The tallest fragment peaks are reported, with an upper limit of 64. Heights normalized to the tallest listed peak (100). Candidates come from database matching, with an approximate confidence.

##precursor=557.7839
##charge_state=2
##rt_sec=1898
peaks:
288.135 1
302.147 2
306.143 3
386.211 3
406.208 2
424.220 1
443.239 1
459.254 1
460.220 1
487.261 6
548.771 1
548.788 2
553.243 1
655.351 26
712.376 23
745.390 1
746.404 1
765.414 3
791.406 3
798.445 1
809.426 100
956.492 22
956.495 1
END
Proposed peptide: SAFPGPATPNR
Certainty: near certain
Calculated mass: 1113.5567 Da
Precursor mass error: -3.1 ppm
Intensity explained: 83%
Backbone bonds with an ion: 6 of 10
From protein: Homogentisate 1,2-dioxygenase (hmgA, B8H072)
Position in protein: 80-90
Protein's organism: Caulobacter vibrioides
Observed mass: 1113.553 Da
Termini: one end was not made by the enzyme
Order taken from the database: S1-A2, P6-A7, P9-R11
Annotated peaks: {"386.211": "y3", "487.261": "y4", "655.351": "y6", "712.376": "y7", "809.426": "y8", "956.495": "y9", "306.143": "b3", "460.220": "b5", "791.406": "y8-H2O", "288.135": "b3-H2O", "548.788": "parent-H2O^2", "302.147": "internal FPG", "424.220": "internal PGPAT"}

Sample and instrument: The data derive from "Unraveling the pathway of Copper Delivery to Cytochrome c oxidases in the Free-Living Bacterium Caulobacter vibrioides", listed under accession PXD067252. organism=Caulobacter vibrioides NA1000. Sample conditions: strain: NA1000; material: whole cells. The peptides result from digestion with trypsin. The mass spectrometer used for acquisition was timsTOF Pro.